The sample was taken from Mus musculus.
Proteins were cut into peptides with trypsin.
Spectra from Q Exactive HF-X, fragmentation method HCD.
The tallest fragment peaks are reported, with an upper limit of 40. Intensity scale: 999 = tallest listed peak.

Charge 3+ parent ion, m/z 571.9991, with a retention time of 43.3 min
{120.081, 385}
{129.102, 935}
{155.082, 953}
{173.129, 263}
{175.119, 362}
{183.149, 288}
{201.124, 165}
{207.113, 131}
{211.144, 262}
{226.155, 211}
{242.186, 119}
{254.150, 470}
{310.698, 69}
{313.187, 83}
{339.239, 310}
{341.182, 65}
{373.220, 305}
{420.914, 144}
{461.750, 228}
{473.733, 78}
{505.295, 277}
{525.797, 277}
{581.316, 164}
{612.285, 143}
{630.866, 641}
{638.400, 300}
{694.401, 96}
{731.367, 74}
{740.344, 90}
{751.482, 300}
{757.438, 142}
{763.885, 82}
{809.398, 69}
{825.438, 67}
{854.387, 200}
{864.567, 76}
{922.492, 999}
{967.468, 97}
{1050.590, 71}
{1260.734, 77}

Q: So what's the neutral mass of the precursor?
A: The neutral mass is 1712.975 Da, from (m/z − 1.00728) × 3.

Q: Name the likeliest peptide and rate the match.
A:
1. LSPGVPLKPMLAHPTR (very strong)

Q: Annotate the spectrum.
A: 175.119 y1 | 373.220 y3 | 581.316 y5 | 694.401 y6 | 825.438 y7 | 922.492 y8 | 461.750 y8 2+ | 1050.590 y9 | 525.797 y9 2+ | 1260.734 y11 | 630.866 y11 2+ | 757.438 y14 2+ | 505.295 y14 3+ | 201.124 b2 | 173.129 a2 | 254.150 internal PGV | 339.239 internal PLK | 341.182 internal SPGV